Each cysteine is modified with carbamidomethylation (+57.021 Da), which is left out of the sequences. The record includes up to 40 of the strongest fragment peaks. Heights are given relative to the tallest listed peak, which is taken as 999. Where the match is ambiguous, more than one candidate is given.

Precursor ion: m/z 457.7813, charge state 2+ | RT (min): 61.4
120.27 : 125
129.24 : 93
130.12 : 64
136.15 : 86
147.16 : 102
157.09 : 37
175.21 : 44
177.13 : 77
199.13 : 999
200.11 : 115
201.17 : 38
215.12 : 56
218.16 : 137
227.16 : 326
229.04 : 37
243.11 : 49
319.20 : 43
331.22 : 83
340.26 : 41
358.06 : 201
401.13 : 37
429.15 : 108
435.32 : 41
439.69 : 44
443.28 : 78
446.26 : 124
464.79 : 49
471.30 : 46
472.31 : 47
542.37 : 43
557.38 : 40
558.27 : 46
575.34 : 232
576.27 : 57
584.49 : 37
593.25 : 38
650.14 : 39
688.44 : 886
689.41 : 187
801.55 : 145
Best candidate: LLIEDLAK (very high, 99%)
Modifications: none
Theoretical neutral mass: 913.5484 Da
Precursor mass error: -0.4 ppm
Cleavages seen: 7 of 7
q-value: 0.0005
Residues whose order the peaks leave open: none
Peak labels: 147.16 = y1+, 199.13 = a2+, 218.16 = y2+, 227.16 = b2+, 331.22 = y3+, 340.26 = b3+, 446.26 = y4+, 557.38 = y5-H2O+, 558.27 = y5-NH3+, 575.34 = y5+, 576.27 = y5+ isotope, 584.49 = b5+, 688.44 = y6+, 689.41 = y6+ isotope, 801.55 = y7+

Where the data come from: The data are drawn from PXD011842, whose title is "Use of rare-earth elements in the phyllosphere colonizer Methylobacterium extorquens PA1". The specimen is from Methylorubrum extorquens PA1. Experimental condition: strain: PA1; material: bacterial cells. For digestion, trypsin was used. Precursors were fragmented using HCD; instrument: Orbitrap Fusion. Expect fragment mass errors of up to 0.5 m/z.